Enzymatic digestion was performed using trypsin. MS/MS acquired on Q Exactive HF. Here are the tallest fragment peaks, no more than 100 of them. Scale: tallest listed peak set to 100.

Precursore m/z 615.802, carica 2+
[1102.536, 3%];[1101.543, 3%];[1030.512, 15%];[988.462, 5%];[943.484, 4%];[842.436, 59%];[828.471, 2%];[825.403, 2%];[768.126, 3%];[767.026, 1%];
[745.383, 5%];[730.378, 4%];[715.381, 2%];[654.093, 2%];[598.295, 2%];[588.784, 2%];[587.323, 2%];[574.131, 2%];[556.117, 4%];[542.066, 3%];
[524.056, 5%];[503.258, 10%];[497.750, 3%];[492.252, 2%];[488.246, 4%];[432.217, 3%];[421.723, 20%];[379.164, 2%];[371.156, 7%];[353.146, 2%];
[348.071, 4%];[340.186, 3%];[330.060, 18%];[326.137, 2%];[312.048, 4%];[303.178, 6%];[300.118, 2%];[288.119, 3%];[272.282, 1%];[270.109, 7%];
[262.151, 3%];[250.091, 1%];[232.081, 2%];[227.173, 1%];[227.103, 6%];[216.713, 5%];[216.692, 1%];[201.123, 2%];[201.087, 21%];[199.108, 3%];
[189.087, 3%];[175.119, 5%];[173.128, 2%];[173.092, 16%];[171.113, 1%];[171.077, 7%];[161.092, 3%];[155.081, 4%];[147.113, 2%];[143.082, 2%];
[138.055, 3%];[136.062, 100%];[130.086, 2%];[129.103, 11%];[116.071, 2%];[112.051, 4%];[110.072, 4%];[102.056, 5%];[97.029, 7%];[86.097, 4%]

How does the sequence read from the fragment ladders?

The neutral mass of the precursor (m/z 615.802, 2+) is 1229.589 Da.

y series read C-terminus first; origin at water plus a proton (19.018):
y1 175.119: +156.101 = R
y2 303.178: +128.059 = Q
y3 432.217: +129.039 = E
y4 503.258: +71.041 = A
y6 745.383: +242.125 = a gap that may be E + L/I, or K + N (this step gives no order)
y7 842.436: +97.053 = P
y8 943.484: +101.048 = T
y9 1030.512: +87.028 = S
Last y ion to MH+: 200.08 = a gap that may be A + E (this step gives no order)

Stepping through the b ions from the N-terminus, beginning from a proton (1.007):
b2 201.087: +200.080 = a gap that may be A + E, or C + P (this step gives no order)
b3 288.119: +87.032 = S

These singly charged ions give only part of the sequence: [200.080]STP[242.125]AEQR.

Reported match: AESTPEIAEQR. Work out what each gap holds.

- AE: calculated 200.080, observed 200.080
- EI: calculated 242.127, observed 242.125
Whole peptide: calculated 1229.589 Da, measured 1229.589.

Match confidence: confident
Annotation:
- y1, 175.119
- y2, 303.178
- y3, 432.217
- y4, 503.258
- y6, 745.383
- y7, 842.436
- y7++, 421.723
- y8, 943.484
- y9, 1030.512
- b2, 201.087
- b3, 288.119
- y7-NH3, 825.403
- b3-H2O, 270.109
- b4-H2O, 371.156
- a2, 173.092
- internal-ST-CO, 161.092
- internal-ST-H2O, 171.077
- internal-TP-CO, 171.113
- internal-ST, 189.087
- internal-TP, 199.108
- internal-PE, 227.103
- internal-PEI, 340.186
- imm L/I, 86.097
- imm E, 102.056